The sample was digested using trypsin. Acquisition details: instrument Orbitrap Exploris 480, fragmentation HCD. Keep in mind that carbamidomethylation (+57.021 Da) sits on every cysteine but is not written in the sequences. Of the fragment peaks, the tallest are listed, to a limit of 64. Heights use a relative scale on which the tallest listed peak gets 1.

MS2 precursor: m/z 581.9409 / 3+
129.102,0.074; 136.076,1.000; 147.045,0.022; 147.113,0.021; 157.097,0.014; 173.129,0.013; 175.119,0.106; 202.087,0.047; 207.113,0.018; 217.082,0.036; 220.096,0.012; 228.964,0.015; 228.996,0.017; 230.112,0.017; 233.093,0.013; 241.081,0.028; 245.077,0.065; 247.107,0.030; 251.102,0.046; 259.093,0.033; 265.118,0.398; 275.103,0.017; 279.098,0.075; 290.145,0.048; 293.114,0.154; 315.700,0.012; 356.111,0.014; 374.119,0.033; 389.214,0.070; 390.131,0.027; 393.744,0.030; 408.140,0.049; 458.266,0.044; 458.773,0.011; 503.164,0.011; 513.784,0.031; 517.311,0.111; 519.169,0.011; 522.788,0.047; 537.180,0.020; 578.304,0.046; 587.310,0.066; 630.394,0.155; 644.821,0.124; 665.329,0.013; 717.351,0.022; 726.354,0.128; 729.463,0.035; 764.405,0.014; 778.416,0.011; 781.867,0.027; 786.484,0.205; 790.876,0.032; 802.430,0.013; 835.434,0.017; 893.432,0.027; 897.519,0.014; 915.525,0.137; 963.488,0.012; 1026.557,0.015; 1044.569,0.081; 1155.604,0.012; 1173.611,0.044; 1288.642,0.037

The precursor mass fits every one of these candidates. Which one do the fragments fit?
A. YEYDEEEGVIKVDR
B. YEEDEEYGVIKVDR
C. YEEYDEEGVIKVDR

A, sequence YEYDEEEGVIKVDR. Ion types: b and y; matched: 20 for A, 13 for B and 16 for C.

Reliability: very high, 99%
Peak identities: 136.076: imm(Y); 265.118: a2; 786.484: y7; 630.394: y5; 293.114: b2; 915.525: y8; 726.354: y12^2+; 644.821: y11^2+; 517.311: y4; 175.119: y1; 1044.569: y9; 279.098: YD internal; 129.102: GV-CO internal; 389.214: y3; 587.310: y10^2+; 245.077: DE internal; 408.140: EYD internal; 290.145: y2; 522.788: y9^2+; 578.304: y10-H2O^2+; 251.102: YD-CO internal; 458.266: y8^2+; 1173.611: y10; 1288.642: y11; 217.082: DE-CO internal; 729.463: y6; 259.093: EE internal; 374.119: DEE internal; 790.876: y13^2+; 513.784: y9-H2O^2+; 393.744: y7^2+; 241.081: EE-H2O internal; 390.131: EYD-H2O internal; 781.867: y13-H2O^2+; 717.351: y12-H2O^2+; 537.180: EYDE internal; 275.103: b2-H2O; 1026.557: y9-H2O; 897.519: y8-H2O; 157.097: GV internal; 356.111: DEE-H2O internal; 1155.604: y10-H2O; 315.700: y5^2+; 503.164: DEEE internal